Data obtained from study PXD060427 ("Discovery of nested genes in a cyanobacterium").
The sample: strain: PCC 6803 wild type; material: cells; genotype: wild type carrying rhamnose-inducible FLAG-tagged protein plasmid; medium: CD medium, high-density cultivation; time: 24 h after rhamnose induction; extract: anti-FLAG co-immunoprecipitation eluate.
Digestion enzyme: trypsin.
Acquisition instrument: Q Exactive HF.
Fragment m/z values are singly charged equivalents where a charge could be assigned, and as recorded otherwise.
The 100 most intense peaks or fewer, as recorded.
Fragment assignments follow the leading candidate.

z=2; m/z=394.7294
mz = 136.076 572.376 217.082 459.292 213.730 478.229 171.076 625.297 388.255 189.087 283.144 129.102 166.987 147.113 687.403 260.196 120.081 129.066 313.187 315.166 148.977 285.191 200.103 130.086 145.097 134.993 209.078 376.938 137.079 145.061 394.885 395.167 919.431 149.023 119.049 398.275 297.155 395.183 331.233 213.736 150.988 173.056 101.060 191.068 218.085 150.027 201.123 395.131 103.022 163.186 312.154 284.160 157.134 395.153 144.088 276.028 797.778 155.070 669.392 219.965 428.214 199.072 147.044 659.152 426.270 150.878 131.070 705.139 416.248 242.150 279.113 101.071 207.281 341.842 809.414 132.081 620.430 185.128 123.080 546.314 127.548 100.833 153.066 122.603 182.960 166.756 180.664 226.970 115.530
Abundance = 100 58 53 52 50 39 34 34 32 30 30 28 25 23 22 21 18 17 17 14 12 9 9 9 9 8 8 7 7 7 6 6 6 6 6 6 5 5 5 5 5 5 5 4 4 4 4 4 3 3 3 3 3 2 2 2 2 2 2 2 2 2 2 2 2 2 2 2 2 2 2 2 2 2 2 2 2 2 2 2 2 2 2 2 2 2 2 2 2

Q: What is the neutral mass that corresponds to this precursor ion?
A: The calculation (m/z − 1.00728) × 2 returns 787.444 Da.

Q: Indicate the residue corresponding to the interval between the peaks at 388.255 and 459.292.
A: The peaks are 71.037 apart, matching alanine (A) with residue mass 71.037.

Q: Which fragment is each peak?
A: 147.113: y1; 260.196: y2; 331.233: y3; 388.255: y4; 459.292: y5; 572.376: y6; 687.403: y7; 217.082: b2; 129.102: y1-H2O; 130.086: y1-NH3; 669.392: y7-H2O; 199.072: b2-H2O; 312.154: b3-H2O; 189.087: a2; 200.103: int. AGA; 242.150: int. LAG; 313.187: int. LAGA; 218.085: b2 iso1

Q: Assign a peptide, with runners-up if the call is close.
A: TDLAGALK (firm, 99%)

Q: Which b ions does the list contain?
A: b2.